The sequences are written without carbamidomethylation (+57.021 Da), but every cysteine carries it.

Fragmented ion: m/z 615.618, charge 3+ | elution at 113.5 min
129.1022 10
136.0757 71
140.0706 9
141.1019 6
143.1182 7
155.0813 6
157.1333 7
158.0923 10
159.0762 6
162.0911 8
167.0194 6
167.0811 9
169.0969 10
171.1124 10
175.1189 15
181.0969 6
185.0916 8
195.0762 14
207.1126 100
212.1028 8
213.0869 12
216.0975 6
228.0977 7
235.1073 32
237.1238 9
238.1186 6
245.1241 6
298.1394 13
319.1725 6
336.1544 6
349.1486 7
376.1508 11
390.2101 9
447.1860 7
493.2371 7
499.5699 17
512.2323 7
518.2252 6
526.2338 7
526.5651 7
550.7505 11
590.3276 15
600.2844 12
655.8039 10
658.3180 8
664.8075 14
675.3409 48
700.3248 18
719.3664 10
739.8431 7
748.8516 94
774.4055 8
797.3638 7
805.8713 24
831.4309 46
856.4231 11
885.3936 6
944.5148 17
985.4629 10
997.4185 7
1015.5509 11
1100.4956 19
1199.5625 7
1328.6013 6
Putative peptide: SFNPAEVDEHESLAGSR
P(correct): 99%
Other possibilities: none
Modified residues: none
Calculated mass: 1843.8337 Da
Explained intensity: 57%
Backbone bonds with an ion: 13 of 16
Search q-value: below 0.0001
Neutral mass: 1843.832 Da
Ions assigned:
int PA-CO	141.1019
y1-NH3	158.0923
int PA	169.0969
y1	175.1189
a2	207.1126
int NP	212.1028
int AGS	216.0975
b2	235.1073
y2-NH3	245.1241
int PAE	298.1394
y3	319.1725
b3	349.1486
y4	390.2101
y9^2+	493.2371
y14^3+	499.5699
int PAEVD	512.2323
y10^2+	550.7505
y6	590.3276
y11^2+	600.2844
y12-H2O^2+	655.8039
y12^2+	664.8075
y13^2+	700.3248
y7	719.3664
y14-H2O^2+	739.8431
y14^2+	748.8516
y15-NH3^2+	797.3638
y15^2+	805.8713
y8	856.4231
y9	985.4629
y10	1100.4956
y11	1199.5625
y12	1328.6013

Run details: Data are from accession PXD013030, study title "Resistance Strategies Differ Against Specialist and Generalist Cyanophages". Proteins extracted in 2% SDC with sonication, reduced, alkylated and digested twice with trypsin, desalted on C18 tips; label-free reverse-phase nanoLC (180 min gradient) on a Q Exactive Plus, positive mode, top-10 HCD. Experimental condition: organism: Synechococcus; treatment: uninfected. The proteins were cleaved with trypsin. Fragmentation mode: HCD.